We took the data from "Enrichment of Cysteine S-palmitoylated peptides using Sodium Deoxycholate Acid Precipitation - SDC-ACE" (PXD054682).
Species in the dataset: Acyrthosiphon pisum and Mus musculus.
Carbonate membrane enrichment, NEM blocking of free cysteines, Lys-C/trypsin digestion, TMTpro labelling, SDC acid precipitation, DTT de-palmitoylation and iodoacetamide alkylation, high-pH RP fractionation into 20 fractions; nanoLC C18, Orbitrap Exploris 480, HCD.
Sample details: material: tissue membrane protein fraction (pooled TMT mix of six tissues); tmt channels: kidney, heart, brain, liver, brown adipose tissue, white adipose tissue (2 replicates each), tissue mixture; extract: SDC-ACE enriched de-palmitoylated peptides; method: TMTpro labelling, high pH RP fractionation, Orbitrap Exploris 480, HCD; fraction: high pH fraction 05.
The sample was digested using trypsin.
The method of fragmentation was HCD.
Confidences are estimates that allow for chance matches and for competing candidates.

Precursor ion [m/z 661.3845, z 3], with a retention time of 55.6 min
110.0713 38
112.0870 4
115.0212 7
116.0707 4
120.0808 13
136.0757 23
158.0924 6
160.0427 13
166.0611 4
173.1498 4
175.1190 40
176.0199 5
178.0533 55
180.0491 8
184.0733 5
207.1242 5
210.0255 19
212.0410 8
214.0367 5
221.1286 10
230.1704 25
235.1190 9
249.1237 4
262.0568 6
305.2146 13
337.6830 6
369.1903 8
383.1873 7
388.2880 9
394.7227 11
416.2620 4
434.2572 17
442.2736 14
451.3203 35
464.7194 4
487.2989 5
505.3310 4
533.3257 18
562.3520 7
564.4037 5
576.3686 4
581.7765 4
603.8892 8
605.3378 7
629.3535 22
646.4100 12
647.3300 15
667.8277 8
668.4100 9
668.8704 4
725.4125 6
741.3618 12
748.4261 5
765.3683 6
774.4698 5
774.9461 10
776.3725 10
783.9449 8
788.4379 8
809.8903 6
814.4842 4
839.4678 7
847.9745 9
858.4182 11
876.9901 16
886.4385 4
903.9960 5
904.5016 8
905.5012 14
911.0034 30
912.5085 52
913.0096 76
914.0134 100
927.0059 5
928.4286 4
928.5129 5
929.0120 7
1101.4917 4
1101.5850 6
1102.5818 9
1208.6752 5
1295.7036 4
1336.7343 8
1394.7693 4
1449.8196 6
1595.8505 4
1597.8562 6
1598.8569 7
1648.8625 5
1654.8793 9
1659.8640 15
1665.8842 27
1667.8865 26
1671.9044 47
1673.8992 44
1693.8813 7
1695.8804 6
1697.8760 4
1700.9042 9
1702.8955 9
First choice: [TMTpro]-EVIQK[TMTpro]EC[Carbamidomethyl]AQIR
Certainty: 99%
Elemental formula: C73[13C]14H150N20[15N]4O25S
Theoretical neutral mass: 1981.1276 Da
Precursor mass error: +2.1 ppm
Explained intensity: 19%
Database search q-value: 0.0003
Protein's organism: Mus musculus
Observed mass: 1981.132 Da
Assigned peaks:
- y(1), 175.1190
- b(2), 533.3257
- b(1), 434.2572
- y(5), 647.3300
- tag ion, 305.2146
- b(3), 646.4100
- y(6), 776.3725
- y(10)++, 774.9461
- b(9)++, 847.9745
- b(6)++, 668.4100
- b(8)++, 783.9449
- b(5)++, 603.8892
- y(8), 1336.7343
- b(9)-NH3++, 839.4678
- y(9), 1449.8196
- y(9)++, 725.4125
- y(1)-NH3, 158.0924
- b(4), 774.4698
- b(7)++, 748.4261
- y(7), 1208.6752
- y(4), 487.2989
- immonium R-NH3, 112.0870
- y(8)++, 668.8704
- y(3), 416.2620
- a(2), 505.3310